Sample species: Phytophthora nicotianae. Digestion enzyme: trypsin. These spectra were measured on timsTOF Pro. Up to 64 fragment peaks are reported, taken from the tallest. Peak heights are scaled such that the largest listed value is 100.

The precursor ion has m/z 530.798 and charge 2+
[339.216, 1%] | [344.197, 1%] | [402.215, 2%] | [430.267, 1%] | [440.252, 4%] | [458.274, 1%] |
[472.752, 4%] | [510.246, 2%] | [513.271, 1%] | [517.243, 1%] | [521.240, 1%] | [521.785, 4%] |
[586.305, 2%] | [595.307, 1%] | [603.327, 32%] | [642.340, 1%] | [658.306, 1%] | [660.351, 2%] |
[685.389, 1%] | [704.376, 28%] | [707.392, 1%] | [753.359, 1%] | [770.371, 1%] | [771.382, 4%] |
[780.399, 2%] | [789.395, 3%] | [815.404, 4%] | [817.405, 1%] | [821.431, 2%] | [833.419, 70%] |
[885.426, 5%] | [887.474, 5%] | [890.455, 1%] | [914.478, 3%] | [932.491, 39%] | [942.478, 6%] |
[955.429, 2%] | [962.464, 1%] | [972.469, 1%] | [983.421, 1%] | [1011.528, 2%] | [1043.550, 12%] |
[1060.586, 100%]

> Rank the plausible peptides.
KVETPSPFR
Confidence: 0.99

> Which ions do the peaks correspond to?
402.215 -> y3-NH3 | 440.252 -> b4-H2O | 521.785 -> precursor-H2O^2 | 586.305 -> y5-NH3 | 603.327 -> y5 | 704.376 -> y6 | 815.404 -> y7-H2O | 833.419 -> y7 | 914.478 -> y8-H2O | 932.491 -> y8 | 1060.586 -> precursor

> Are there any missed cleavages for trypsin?
Missed cleavage count: 1; located after K1.

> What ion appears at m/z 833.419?
Peak at m/z 833.419, assigned y7: the last 7 residues (ETPSPFR), charge 1+.

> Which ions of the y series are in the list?
y5, y6, y7 and y8.

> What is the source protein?
Glutathione peroxidase (L917_00117, W2M4D6), residues 157 to 165; number of other genes with the same peptide: 4.